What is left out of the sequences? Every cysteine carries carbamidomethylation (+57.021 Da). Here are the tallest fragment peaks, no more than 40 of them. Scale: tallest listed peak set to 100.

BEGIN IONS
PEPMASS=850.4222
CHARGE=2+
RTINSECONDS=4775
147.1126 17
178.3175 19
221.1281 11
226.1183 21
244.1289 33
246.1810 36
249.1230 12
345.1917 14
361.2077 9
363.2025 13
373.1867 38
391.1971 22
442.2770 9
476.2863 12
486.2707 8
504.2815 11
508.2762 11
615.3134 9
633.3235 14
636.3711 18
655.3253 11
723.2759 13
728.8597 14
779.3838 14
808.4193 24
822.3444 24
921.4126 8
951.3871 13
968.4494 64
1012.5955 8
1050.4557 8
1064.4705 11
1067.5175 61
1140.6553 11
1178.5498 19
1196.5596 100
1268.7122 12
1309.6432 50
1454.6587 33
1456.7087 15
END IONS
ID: AATFIEVCGDKFDVK
Confidence: 99%
Calculated monoisotopic mass: 1698.8287 Da; Backbone bonds with an ion: 12 of 14; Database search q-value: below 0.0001; Neutral mass: 1698.830 Da
Labelled peaks:
147.1126 y1 +K
246.1810 y2 +V
361.2077 y3 +D
508.2762 y4 +F
636.3711 y5 +K
808.4193 y7 +GD
968.4494 y8 +C
1067.5175 y9 +V
1196.5596 y10 +E
1309.6432 y11 +I
655.3253 y11 2+
1456.7087 y12 +F
728.8597 y12 2+
779.3838 y13 2+ +T
244.1289 b3 +AAT
391.1971 b4 +F
504.2815 b5 +I
633.3235 b6 +E
1064.4705 b10
1454.6587 b13 +KFD
1178.5498 y10-H2O
226.1183 b3-H2O
373.1867 b4-H2O
486.2707 b5-H2O
615.3134 b6-H2O
363.2025 a4
476.2863 a5
221.1281 int. TF-CO
249.1230 int. TF

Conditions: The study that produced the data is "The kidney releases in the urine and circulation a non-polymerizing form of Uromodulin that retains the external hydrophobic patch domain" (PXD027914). Sample details: organism: Homo sapiens; method: Orbitrap Fusion Lumos, trypsin digest, EThcD. The proteins had been digested by trypsin. Spectra were acquired by HCD fragmentation.